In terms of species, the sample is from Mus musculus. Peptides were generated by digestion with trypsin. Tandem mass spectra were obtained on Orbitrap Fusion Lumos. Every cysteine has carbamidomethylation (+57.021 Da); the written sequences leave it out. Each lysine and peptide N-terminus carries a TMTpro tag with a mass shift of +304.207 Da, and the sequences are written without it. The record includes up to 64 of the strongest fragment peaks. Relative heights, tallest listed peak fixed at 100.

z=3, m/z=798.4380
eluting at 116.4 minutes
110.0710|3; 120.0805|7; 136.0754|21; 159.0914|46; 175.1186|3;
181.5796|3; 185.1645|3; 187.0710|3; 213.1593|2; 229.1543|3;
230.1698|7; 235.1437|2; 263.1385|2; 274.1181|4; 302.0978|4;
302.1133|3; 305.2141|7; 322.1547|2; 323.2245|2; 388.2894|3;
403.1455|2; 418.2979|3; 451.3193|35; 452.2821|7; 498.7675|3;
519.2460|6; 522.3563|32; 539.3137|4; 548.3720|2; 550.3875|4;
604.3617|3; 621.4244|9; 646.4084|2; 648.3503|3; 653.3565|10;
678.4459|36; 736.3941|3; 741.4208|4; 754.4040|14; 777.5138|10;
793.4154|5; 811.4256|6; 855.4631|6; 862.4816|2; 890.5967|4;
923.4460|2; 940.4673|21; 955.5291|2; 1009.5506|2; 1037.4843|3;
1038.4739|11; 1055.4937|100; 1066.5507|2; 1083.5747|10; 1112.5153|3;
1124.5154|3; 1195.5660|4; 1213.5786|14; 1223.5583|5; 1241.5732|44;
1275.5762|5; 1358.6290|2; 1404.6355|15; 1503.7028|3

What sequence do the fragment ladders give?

Precursor (3+) at m/z 798.4380: neutral mass 2392.292 Da.

With water plus a proton (19.018) as the starting point, the y ladder from the C-terminus reads:
y1 451.3193: +432.3015 = K(+304.21)
y2 522.3563: +71.0370 = A
y3 621.4244: +99.0681 = V
y4 678.4459: +57.0215 = G
y5 777.5138: +99.0679 = V
y6 890.5967: +113.0829 = L/I
Delta mass, final y ion to intact peptide (MH+): 1502.70 = an unread stretch

b series, read from the N-terminus, beginning at a proton (1.007):
b1 452.2821: +451.2748 = F with the terminal +304.21
b2 539.3137: +87.0316 = S
b3 653.3565: +114.0428 = N
b4 754.4040: +101.0475 = T
b5 811.4256: +57.0216 = G
b6 940.4673: +129.0417 = E
b7 1055.4937: +115.0264 = D
b8 1241.5732: +186.0795 = W
b9 1404.6355: +163.0623 = Y
b10 1503.7028: +99.0673 = V

The sequence assigned to this spectrum is FSNTGEDWYVLVGVAK, and its computed mass is 2392.292 Da. The ladders do not distinguish L from I.

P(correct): 99%
Fragment assignments: F immonium = 120.08; Y immonium = 136.08; W immonium = 159.09; int. VL-CO = 185.16; int. GE = 187.07; int. VL = 213.16; int. YV-CO = 235.14; int. YV = 263.14; int. DW-CO = 274.12; int. GED = 302.10; int. DW = 302.11; whole tag = 305.21; int. TGED = 403.15; y_1 = 451.32; b_1 = 452.28; y_2 = 522.36; b_2 = 539.31; y_3 = 621.42; b_3 = 653.36; y_4 = 678.45; b_4-H2O = 736.39; b_4 = 754.40; y_5 = 777.51; b_5-H2O = 793.42; b_5 = 811.43; y_6 = 890.60; b_6-NH3 = 923.45; b_6 = 940.47; b_7-H2O = 1037.48; b_7-NH3 = 1038.47; b_7 = 1055.49; a_8 = 1213.58; b_8-H2O = 1223.56; b_8 = 1241.57; b_9 = 1404.64; b_10 = 1503.70